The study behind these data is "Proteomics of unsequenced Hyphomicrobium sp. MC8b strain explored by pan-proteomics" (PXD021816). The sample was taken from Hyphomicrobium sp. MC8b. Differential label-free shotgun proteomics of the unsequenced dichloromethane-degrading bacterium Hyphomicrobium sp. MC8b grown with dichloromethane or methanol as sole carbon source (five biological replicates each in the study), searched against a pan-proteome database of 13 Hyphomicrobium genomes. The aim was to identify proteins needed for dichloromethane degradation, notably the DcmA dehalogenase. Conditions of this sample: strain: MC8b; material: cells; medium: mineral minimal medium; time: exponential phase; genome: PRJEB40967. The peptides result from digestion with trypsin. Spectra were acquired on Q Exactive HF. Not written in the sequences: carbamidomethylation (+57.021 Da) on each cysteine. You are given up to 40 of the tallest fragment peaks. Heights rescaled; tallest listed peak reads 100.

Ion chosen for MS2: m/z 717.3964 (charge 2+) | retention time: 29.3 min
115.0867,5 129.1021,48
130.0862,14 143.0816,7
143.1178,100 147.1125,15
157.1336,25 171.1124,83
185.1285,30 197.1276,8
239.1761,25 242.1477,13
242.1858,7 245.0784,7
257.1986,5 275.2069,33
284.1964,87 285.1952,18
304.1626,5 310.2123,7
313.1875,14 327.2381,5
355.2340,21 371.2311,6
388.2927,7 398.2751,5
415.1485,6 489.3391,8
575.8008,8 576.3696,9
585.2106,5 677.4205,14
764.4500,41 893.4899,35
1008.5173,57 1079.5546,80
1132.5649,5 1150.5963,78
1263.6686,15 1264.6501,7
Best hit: GILAADESTSTIKK
Probability correct: 99%
Other contenders: none
Calculated monoisotopic mass: 1432.7773 Da | Intensity explained: 87% | Backbone bonds with an ion: 12 of 13 | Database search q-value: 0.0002 | Observed mass: 1432.778 Da
Identified fragments:
115.0867,5[internal AA-CO] 129.1021,48[y1-H2O]
130.0862,14[y1-NH3] 143.0816,7[internal AA]
143.1178,100[a2] 147.1125,15[y1]
157.1336,25[internal LA-CO] 171.1124,83[b2]
185.1285,30[internal LA] 197.1276,8[unknown]
239.1761,25[unknown] 242.1477,13[unknown]
242.1858,7[internal IK] 245.0784,7[internal DE]
257.1986,5[y2-H2O] 275.2069,33[y2]
284.1964,87[b3] 285.1952,18[unknown]
304.1626,5[unknown] 310.2123,7[unknown]
313.1875,14[unknown] 327.2381,5[a4]
355.2340,21[b4] 371.2311,6[unknown]
388.2927,7[y3] 398.2751,5[unknown]
415.1485,6[unknown] 489.3391,8[y4]
575.8008,8[y11^2+] 576.3696,9[y5]
585.2106,5[unknown] 677.4205,14[y6]
764.4500,41[y7] 893.4899,35[y8]
1008.5173,57[y9] 1079.5546,80[y10]
1132.5649,5[unknown] 1150.5963,78[y11]
1263.6686,15[y12] 1264.6501,7[unknown]